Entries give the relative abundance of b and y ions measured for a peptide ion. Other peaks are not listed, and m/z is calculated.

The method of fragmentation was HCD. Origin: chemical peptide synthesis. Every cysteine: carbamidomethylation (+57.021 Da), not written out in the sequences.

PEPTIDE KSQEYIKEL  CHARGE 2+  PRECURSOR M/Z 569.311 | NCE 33
132.102 152 y1
216.134 107 b2
261.145 101 y2
333.197 6 y5++
344.193 72 b3
389.239 573 y3
473.235 160 b4
502.324 109 y4
503.764 759 b8++
636.299 391 b5
665.387 79 y5
749.383 999 b6
794.429 53 y6
877.478 296 b7
922.488 44 y7
1006.520 40 b8
1009.520 200 y8

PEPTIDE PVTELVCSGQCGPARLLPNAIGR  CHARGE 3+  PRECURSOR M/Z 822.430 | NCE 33
175.119 203 y1
197.128 812 b2
232.140 78 y2
298.176 453 b3
345.224 35 y3
416.262 51 y4
427.219 737 b4
540.303 380 b5
617.873 101 y12++
627.357 303 y6
639.371 88 b6
697.888 63 y13++
740.441 75 y7
761.917 47 y14++
790.428 249 y15++
799.402 26 b7
833.944 422 y16++
853.525 63 y8
913.959 999 y17++
963.493 815 y18++
1020.036 423 y19++
1084.557 222 y20++

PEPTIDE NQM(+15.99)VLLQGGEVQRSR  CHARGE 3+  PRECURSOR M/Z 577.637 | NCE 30
175.119 42 y1
243.109 249 b2
262.151 10 y2
323.193 34 y5++
390.144 122 b3
444.736 172 y8++
489.213 43 b4
508.765 263 y9++
565.307 584 y10++
621.849 999 y11++
671.383 943 y12++
744.901 736 y13++
808.930 15 y14++

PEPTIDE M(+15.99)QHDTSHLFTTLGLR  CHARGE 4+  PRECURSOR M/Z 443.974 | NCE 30
173.116 9 y3++
175.119 226 y1
229.658 30 y4++
276.101 15 b2
288.203 75 y2
345.224 999 y3
413.160 162 b3
427.167 367 b7++
458.309 320 y4
483.709 309 b8++
528.187 13 b4
557.243 155 b9++
559.356 69 y5
607.767 48 b10++
660.404 75 y6
716.267 34 b6
807.472 22 y7
853.326 76 b7
966.410 42 b8

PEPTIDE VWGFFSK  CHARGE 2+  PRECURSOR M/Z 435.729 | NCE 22
147.113 14 y1
234.145 36 y2
286.155 244 b2
343.176 13 b3
381.213 36 y3
386.195 54 y6++
490.245 2 b4
528.282 26 y4
585.303 999 y5
771.382 434 y6